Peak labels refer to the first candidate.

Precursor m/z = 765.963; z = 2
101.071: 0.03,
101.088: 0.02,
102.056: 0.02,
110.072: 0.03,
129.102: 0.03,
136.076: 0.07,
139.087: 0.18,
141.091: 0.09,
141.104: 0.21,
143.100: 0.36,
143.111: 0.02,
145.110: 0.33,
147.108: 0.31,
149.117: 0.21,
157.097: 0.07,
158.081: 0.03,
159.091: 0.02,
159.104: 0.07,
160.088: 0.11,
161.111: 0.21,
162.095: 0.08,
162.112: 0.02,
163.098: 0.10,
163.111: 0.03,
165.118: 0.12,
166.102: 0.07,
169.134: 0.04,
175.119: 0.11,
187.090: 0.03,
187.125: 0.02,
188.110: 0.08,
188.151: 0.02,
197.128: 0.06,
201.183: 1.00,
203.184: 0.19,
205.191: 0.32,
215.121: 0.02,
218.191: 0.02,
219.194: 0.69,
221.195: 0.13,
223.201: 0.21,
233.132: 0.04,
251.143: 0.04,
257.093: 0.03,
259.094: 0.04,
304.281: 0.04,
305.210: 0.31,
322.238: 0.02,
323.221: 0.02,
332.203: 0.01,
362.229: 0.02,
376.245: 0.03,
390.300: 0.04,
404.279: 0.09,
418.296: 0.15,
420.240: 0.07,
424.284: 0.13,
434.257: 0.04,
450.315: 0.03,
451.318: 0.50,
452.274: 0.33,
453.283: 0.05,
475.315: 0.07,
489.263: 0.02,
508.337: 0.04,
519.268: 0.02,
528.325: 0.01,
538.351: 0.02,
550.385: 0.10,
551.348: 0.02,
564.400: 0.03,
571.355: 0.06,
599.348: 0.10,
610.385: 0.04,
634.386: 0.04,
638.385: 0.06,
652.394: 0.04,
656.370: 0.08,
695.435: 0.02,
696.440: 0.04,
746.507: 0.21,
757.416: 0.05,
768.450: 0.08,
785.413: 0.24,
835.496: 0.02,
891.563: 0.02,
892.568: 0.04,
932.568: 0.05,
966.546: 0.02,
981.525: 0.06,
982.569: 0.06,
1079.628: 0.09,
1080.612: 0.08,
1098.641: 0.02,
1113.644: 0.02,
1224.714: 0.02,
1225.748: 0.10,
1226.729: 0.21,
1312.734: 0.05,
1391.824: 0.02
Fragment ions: 451.318 is y1, 305.210 is tag ion, 785.413 is b4, 746.507 is y4, 424.284 is a1, 550.385 is y2, 599.348 is b2, 656.370 is b3, 571.355 is a2, 981.525 is b6, 757.416 is a4, 932.568 is y6, 102.056 is imm. E
Putative peptide: (+304.21)-FFGEPVVK(+304.21)
Est. probability: 99%
Modifications: an iTRAQ 8-plex tag on the N-terminus and an iTRAQ 8-plex tag on K8 | Elemental formula: C60[13C]14H115N15[15N]2O17 | Protein's organism: Acanthochromis polyacanthus

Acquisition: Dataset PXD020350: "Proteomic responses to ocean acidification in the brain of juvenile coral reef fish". Sample species: Acanthochromis polyacanthus. Sample details: material: whole brain; time: juvenile, 5 weeks old; extract: protein, tryptic peptides, SCX fractionated; mixed channels: control and elevated CO2 (short-term, long-term, inter-generational) for sensitive and tolerant parental phenotypes. The proteins had been digested by trypsin. MS/MS acquired on Q Exactive HF.